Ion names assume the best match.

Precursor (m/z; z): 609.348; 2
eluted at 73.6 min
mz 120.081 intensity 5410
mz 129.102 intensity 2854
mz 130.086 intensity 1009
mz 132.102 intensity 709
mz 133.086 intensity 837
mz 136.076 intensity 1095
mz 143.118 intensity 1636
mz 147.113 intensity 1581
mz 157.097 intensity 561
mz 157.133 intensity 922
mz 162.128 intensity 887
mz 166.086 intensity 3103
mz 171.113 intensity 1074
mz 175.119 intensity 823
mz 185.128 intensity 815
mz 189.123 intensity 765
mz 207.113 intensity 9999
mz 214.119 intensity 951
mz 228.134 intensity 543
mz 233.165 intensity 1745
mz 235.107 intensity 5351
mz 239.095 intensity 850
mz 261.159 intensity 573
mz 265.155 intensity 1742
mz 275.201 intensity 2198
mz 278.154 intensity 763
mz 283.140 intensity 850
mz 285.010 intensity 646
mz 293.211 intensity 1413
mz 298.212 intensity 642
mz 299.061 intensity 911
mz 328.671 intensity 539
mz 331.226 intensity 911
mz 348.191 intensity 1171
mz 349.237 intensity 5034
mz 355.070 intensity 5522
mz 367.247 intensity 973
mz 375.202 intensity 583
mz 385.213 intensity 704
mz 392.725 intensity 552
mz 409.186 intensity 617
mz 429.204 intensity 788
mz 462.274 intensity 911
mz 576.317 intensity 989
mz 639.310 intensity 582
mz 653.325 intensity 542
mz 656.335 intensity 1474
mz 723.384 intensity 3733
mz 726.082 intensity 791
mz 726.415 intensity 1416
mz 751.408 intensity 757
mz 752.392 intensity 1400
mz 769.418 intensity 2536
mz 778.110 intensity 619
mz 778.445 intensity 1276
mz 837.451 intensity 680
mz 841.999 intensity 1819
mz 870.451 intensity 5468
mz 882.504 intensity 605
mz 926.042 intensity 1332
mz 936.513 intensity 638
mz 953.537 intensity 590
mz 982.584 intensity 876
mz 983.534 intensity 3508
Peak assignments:
y1: 166.09
y2: 265.16
b2: 214.12
b7: 656.34
b8: 769.42
b9: 882.50
b10: 953.54
b3-H2O: 283.14
b7-NH3: 639.31
b8-H2O: 751.41
b8-NH3: 752.39
b10-NH3: 936.51
immonium F: 120.08
Candidate: VNSVGQALLAVF [0.99]
Elemental formula: C56H92N14O16 | Calculated mass: 1216.6816 Da | Explained intensity: 20% | Backbone bonds with an ion: 6 of 11 | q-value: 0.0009 | From protein: Phospholipase A2 activating protein homolog (Plap, Q9GUB1) | Order not fixed by the main ion series: V1-N2, S3-A7
Probable second peptide in the scan: SFLFFNLAMK, charge 2, m/z 609.32; its peaks: y1 147.11, b2 235.11, y2 278.15, b3 348.19, y4 462.27, y5 576.32, y6 723.38, y7 870.45, y8 983.53

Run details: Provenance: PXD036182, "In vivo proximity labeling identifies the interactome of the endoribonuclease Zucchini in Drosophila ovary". The sample material stems from Drosophila melanogaster. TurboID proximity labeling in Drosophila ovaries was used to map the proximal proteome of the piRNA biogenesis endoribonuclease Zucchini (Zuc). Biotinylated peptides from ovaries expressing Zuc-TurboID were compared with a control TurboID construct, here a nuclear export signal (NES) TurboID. Sample conditions: material: ovary; genotype: transgenic Zucchini-TurboID; treatment: bait: Zucchini-TurboID; extract: streptavidin-enriched biotinylated peptides. The peptides come from proteins digested with trypsin. Measured on Orbitrap Eclipse (HCD).